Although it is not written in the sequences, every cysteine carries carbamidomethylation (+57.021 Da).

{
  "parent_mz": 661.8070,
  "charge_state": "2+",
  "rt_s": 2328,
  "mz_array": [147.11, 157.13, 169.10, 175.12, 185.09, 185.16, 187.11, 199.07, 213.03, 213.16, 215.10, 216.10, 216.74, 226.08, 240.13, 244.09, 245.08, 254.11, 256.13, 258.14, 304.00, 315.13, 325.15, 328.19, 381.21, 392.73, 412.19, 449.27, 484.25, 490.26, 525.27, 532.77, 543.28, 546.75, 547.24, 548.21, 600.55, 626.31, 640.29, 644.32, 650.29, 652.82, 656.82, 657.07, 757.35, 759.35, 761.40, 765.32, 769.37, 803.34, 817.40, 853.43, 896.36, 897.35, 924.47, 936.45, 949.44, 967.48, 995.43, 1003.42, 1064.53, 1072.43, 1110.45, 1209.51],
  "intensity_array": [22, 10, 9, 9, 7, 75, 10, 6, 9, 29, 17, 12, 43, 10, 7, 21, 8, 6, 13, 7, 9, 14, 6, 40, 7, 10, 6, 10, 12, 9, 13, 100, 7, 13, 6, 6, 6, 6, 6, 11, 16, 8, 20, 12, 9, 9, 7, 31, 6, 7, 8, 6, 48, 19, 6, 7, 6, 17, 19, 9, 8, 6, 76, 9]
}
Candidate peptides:
  IVDVMDCSQQK: 0.99
PTMs: only the fixed ones | Monoisotopic mass: 1321.6006 Da | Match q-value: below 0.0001 | Measured neutral mass: 1321.599 Da
Annotation:
mz,ion
147.11,y(1)
490.26,y(4)
650.29,y(5)
765.32,y(6)
896.36,y(7)
995.43,y(8)
1110.45,y(9)
213.16,b(2)
328.19,b(3)
258.14,y(2)-NH3
185.16,a(2)
Likely also present: SPSASITDEDSNV, 2+, precursor 661.29. Ions: b(2) 185.09, b(6) 543.28, b(7) 644.32, b(8) 759.35, b(10) 1003.42

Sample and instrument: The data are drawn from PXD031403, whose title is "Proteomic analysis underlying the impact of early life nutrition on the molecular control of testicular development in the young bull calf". The sample was obtained from Bos taurus. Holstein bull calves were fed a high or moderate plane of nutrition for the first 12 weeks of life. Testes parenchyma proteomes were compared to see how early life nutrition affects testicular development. The peptides come from proteins digested with trypsin. Fragment spectra were generated by HCD and measured on Q Exactive.